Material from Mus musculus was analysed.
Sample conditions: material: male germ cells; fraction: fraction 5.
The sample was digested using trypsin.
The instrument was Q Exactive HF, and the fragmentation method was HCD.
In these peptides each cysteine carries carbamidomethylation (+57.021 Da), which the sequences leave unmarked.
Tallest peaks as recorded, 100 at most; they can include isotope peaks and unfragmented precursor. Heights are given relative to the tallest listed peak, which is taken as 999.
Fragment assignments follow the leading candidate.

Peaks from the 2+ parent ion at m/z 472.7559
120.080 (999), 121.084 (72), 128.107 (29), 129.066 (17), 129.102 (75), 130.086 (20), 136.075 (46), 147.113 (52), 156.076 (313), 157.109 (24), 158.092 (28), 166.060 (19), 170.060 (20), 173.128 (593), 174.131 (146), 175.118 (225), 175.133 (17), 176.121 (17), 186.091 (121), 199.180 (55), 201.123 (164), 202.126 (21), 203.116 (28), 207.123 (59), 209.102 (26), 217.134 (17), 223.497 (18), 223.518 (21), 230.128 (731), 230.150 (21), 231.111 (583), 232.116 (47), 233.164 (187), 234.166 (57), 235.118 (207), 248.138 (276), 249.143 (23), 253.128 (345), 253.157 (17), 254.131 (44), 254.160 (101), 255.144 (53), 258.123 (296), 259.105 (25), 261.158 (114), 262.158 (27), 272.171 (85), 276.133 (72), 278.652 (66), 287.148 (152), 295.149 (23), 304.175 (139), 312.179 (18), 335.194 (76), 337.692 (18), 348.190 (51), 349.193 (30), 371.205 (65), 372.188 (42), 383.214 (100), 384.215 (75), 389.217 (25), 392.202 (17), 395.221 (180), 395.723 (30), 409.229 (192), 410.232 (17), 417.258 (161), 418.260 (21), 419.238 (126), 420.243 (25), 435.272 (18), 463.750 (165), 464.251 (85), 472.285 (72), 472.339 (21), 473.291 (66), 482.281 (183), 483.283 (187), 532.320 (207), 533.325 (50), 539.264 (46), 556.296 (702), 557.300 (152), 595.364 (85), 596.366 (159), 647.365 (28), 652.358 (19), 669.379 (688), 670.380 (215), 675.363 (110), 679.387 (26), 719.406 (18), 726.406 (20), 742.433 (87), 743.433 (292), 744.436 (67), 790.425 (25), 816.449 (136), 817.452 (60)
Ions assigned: 156.08 = y1+ +H; 253.13 = y2+ +P; 409.23 = y3+ +R; 556.30 = y4+ +F; 278.65 = y4++; 669.38 = y5+ +L; 335.19 = y5++; 816.45 = y6+ +F; 276.13 = b2+ +QF; 389.22 = b3+ +L; 395.22 = b6++ +FRP; 235.12 = y2-H2O+; 392.20 = y3-NH3+; 652.36 = y5-NH3+; 258.12 = b2-H2O+; 259.11 = b2-NH3+; 371.21 = b3-H2O+; 372.19 = b3-NH3+; 675.36 = b5-NH3+; 337.69 = b5-H2O++; 248.14 = a2+; 463.75 = precursor-H2O++; 233.16 = int. FL-CO; 254.16 = int. RP; 261.16 = int. FL; 304.18 = int. FR; 417.26 = int. LFR; 120.08 = F immonium; 121.08 = F immonium isotope; 234.17 = int. FL-CO isotope; 249.14 = a2+ isotope; 254.13 = y2+ isotope; 262.16 = int. FL isotope; 395.72 = b6++ isotope; 410.23 = y3+ isotope; 418.26 = int. LFR isotope; 464.25 = precursor-H2O++ isotope; 557.30 = y4+ isotope; 670.38 = y5+ isotope; 817.45 = y6+ isotope
Sequences that fit: {"QFLFRPH": "firm, 99%"}
Molecular formula: C46H65N13O9 | Monoisotopic mass: 943.5028 Da | Matched intensity: 54% | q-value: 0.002 | From protein: Ubiquitin-like modifier-activating enzyme 6 (Uba6, Q8C7R4) | Location: 509-515 | Organism: Mus musculus | Residues the ladder does not order: none